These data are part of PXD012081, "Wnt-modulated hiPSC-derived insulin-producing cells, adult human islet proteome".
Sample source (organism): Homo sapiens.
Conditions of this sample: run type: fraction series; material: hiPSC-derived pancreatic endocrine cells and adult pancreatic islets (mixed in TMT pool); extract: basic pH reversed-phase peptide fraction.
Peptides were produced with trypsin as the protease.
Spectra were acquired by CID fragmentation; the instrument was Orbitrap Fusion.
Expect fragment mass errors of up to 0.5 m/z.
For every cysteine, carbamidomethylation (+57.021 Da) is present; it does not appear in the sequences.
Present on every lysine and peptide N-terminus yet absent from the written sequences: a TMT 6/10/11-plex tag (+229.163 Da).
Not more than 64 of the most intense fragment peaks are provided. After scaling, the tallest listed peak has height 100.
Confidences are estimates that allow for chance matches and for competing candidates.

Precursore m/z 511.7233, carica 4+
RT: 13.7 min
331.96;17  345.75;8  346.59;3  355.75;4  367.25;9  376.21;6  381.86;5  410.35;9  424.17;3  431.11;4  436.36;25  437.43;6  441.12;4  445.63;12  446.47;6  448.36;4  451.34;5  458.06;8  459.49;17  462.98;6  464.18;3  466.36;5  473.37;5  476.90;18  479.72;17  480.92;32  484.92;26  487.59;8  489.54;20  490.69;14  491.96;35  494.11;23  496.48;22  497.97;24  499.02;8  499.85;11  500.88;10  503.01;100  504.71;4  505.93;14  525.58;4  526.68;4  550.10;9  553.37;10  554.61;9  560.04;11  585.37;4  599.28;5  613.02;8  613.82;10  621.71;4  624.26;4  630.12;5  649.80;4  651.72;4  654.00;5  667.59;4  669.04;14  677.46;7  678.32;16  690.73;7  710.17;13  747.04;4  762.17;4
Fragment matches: 550.10: y4, 710.17: y5 +C, 367.25: b1 +H, 553.37: b2 +W, 345.75: b3^2 +H, 410.35: b4^2 +E, 497.97: y7^2 or y11^3
First choice: HWHEACFHCSQCR
ID confidence: 99%
PTMs: only the fixed ones; Chemical formula: C83[13C]4H123N28[15N]O23S3; Theoretical neutral mass: 2042.8613 Da; Precursor error: +1.4 ppm; Share of listed intensity explained: 11%; Bond coverage: 6 of 12; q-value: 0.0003; Protein: Four and a half LIM domains protein 2 (FHL2, Q14192); Precursor neutral mass: 2042.864 Da; Order not shown by the fragments: A5-H8, S10-R13